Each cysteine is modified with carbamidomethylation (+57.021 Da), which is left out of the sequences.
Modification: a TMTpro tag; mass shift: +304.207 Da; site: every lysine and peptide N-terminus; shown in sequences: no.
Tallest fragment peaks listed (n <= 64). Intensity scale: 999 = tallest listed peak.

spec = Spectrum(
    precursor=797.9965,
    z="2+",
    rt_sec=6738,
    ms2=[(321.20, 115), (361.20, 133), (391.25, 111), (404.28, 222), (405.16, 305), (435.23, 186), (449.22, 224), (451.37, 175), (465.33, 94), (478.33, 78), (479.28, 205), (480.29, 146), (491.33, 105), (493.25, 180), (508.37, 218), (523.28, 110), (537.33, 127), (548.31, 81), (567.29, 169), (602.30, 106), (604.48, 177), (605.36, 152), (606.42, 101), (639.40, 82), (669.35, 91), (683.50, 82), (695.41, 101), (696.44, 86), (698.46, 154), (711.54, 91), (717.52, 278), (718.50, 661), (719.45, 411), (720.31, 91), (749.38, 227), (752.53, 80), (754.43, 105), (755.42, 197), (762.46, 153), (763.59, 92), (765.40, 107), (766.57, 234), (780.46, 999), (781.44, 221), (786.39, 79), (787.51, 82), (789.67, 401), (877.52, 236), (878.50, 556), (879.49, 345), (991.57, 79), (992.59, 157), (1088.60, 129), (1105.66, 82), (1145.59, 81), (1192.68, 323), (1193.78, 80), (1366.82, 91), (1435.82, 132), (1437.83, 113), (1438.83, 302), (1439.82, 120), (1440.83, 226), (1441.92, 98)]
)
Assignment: VSLLCPLGK
Conf.: 99%
Other candidates: none in contention
Mods: only the fixed ones
Theoretical neutral mass: 1593.9773 Da
Precursor error: +0.7 ppm
Intensity explained: 26%
Cleavages seen: 7 of 8
Protein: E3 SUMO-protein ligase PIAS1 (PIAS1, O75925)
Identified fragments:
451.37  y(1)
508.37  y(2)
718.50  y(4)
878.50  y(5)
991.57  y(6)
404.28  b(1)
491.33  b(2)
604.48  b(3)
717.52  b(4)
877.52  b(5)
879.49  y(5) isotope

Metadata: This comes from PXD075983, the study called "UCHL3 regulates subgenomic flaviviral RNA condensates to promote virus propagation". Sample from Homo sapiens. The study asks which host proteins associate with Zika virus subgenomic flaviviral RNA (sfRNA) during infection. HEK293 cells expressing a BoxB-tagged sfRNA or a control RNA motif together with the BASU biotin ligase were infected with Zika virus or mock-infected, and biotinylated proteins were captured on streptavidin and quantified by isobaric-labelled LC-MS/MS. Sample details: strain: HEK293; material: streptavidin pulldown of cell lysate; extract: biotinylated proteins (BASU proximity labelling, streptavidin enrichment); mixed conditions: ZIKV sfRNA-BoxB or control RNA motif, Zika virus or mock infection. The proteins underwent trypsin digestion. Acquired on Q Exactive HF with CID. The fragment scans are low resolution (about ±0.5 m/z).